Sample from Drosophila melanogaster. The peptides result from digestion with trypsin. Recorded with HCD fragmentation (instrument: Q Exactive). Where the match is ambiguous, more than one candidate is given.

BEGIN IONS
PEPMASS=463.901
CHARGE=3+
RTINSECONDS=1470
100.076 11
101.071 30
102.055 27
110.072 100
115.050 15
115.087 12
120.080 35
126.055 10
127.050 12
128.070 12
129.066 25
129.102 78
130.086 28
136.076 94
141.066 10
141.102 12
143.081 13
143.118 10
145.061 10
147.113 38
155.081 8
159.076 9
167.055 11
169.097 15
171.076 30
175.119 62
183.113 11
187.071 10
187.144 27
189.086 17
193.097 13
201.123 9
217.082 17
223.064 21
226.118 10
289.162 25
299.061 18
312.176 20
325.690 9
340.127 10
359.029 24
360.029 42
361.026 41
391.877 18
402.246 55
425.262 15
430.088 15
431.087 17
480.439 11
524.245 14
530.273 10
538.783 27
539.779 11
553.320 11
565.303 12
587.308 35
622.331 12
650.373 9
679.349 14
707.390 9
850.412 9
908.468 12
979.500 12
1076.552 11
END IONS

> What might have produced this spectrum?
#1 TDPPASNGPQLHR: secure

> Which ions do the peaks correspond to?
y1 +R (175.119), y2 +H (312.176), y3 +L (425.262), y4 +Q (553.320), y5 +P (650.373), y5²⁺ (325.690), y6 +G (707.390), y8 +SN (908.468), y9 +A (979.500), y10 +P (1076.552), y10²⁺ (538.783), y11²⁺ +P (587.308), y11³⁺ (391.877), b2 +TD (217.082), y10-NH3²⁺ (530.273), a2 (189.086), int. PPASNG (524.245), imm(Q) (101.071), imm(H) (110.072)